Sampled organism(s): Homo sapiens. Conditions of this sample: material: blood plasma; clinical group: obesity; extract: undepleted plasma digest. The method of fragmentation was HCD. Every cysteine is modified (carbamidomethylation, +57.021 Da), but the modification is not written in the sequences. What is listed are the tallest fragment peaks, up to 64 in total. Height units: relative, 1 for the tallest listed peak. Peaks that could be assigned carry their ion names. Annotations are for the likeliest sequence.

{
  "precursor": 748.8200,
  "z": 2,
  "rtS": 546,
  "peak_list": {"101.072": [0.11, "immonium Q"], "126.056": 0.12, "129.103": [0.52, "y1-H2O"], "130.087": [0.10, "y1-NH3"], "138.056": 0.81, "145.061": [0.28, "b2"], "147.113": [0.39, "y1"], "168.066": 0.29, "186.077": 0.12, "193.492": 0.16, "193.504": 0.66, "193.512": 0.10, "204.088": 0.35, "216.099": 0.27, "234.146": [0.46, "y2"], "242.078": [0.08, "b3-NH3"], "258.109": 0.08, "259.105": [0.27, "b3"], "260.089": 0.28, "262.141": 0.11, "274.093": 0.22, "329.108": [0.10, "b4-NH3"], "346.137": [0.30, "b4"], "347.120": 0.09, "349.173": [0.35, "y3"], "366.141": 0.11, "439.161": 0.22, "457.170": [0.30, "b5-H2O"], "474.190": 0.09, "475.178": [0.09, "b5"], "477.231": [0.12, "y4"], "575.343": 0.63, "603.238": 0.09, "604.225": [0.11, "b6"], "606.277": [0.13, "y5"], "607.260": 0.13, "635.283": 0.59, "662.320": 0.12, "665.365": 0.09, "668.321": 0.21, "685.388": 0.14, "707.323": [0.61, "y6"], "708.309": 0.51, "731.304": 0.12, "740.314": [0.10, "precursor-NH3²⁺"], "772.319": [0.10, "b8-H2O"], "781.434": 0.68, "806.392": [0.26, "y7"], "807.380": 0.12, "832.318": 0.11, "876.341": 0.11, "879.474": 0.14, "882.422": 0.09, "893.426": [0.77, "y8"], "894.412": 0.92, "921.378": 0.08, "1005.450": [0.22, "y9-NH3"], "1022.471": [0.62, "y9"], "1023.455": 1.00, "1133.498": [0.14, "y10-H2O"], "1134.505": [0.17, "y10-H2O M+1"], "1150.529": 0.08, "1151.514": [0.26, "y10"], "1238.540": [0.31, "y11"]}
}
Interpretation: SGNSQ(deam)ESVTEQDSK
ID confidence: 80%
Alternatives: SGN(deam)SQESVTEQDSK (prob. 10%)
The site of the modification is ambiguous.